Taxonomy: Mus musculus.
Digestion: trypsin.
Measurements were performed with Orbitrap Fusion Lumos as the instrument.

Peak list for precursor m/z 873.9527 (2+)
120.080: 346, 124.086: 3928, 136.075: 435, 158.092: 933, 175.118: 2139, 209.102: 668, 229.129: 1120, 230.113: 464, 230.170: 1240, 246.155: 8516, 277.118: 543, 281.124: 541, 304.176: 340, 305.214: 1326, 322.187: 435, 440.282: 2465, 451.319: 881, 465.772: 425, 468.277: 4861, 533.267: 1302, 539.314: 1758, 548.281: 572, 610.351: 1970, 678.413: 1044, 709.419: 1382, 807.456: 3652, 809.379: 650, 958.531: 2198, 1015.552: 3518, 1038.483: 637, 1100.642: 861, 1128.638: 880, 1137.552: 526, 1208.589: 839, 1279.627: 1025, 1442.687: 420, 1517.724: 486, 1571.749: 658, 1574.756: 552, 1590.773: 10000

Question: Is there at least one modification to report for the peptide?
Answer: Yes - a TMTpro tag on the N-terminus.

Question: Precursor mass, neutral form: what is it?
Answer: Multiplying (m/z − 1.00728) by 2 gives a neutral mass of 1745.891 Da.

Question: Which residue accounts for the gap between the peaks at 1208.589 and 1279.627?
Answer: The spacing of 71.038 matches alanine (A), whose residue mass is 71.037.

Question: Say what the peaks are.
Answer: 120.080 imm F, 136.075 imm Y, 158.092 y1-NH3, 175.118 y1, 229.129 y2-NH3, 230.113 int(TQ), 246.155 y2, 277.118 int(FE), 305.214 whole tag, 440.282 a1, 468.277 b1, 533.267 y5, 539.314 b2, 610.351 b3, 709.419 b4, 809.379 y7, 1038.483 y9, 1137.552 y10, 1208.589 y11, 1279.627 y12

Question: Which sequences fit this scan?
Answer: (+304.21)-YAAVTQFEATDAR
Certainty: 99%